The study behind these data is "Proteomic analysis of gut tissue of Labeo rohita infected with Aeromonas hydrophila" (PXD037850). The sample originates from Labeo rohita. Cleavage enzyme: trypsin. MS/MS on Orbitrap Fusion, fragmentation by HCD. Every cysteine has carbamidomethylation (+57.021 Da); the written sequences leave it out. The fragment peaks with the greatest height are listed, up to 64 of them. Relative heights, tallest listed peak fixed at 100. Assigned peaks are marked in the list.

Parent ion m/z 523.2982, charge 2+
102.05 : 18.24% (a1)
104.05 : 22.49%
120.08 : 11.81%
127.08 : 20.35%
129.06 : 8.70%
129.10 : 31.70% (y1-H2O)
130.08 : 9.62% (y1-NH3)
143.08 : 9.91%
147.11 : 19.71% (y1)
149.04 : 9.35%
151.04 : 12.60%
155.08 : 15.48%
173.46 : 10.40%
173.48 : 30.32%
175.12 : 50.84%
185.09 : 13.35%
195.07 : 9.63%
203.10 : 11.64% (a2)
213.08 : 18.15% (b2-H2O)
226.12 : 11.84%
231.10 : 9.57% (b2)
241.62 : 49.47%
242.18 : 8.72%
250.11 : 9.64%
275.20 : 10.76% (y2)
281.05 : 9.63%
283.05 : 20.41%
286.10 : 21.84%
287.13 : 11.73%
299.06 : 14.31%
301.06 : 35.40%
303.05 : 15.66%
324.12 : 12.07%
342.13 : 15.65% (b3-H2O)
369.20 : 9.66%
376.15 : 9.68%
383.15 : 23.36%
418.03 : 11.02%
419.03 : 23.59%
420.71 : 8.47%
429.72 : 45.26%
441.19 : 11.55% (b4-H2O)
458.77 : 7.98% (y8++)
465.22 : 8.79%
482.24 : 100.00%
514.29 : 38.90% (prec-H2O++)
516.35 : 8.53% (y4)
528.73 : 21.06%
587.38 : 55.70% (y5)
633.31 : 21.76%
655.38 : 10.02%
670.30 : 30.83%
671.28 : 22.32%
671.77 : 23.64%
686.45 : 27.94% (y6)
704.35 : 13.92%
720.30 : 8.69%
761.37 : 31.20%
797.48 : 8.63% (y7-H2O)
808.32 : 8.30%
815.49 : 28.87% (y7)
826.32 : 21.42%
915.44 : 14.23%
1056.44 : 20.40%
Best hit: ETEVAQLKK
P(correct): 99%
Other possibilities: none found
Modifications: none
Molecular formula: C45H80N12O16
Precursor error: +0.3 ppm
Matched intensity: 26%
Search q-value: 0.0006
Species: Labeo rohita
Observed mass: 1044.582 Da
Order not fixed by the main ion series: Q6-L7